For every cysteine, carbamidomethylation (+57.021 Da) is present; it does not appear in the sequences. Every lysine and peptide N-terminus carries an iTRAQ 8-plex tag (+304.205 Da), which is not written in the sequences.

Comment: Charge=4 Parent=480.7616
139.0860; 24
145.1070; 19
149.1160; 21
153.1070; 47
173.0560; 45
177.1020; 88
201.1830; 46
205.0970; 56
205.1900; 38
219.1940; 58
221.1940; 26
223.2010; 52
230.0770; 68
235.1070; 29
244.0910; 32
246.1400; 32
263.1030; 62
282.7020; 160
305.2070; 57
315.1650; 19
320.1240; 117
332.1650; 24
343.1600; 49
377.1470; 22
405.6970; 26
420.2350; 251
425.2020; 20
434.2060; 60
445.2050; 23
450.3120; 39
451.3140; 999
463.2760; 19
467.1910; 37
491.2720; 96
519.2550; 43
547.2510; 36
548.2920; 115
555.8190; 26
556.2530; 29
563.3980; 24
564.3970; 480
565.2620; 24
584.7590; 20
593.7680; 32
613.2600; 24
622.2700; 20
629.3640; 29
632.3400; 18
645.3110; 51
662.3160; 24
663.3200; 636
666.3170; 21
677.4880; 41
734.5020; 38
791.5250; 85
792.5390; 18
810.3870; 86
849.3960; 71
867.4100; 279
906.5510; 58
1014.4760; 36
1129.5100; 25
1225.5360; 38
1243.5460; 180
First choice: DAGDFGFDGGLLK
Probability: 99%
PTMs: only the fixed ones
Theoretical neutral mass: 1919.0250 Da
Precursor mass error: -4.0 ppm
Matched intensity: 82%
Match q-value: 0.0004
Observed mass: 1919.017 Da
Assigned peaks: internal-GD 173.0560; internal-FG-CO 177.1020; internal-FG 205.0970; internal-DGG 230.0770; internal-DF-CO 235.1070; internal-AGD 244.0910; internal-DF 263.1030; y2^2 282.7020; internal-GDF 320.1240; internal-DGGL 343.1600; b1 420.2350; y1 451.3140; a2 463.2760; internal-DFGF 467.1910; b2 491.2720; b3 548.2920; y8^2 555.8190; y2 564.3970; y9^2 629.3640; b4-H2O 645.3110; b4 663.3200; y3 677.4880; y4 734.5020; y5 791.5250; b5 810.3870; b6-H2O 849.3960; b6 867.4100; y6 906.5510; b7 1014.4760; b8 1129.5100; b10-H2O 1225.5360; b10 1243.5460

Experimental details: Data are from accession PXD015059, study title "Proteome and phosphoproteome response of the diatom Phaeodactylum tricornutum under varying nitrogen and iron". Taxonomy: Phaeodactylum tricornutum. Sample conditions: material: cells. Peptides were produced with trypsin as the protease. Instrument | LTQ Orbitrap Velos.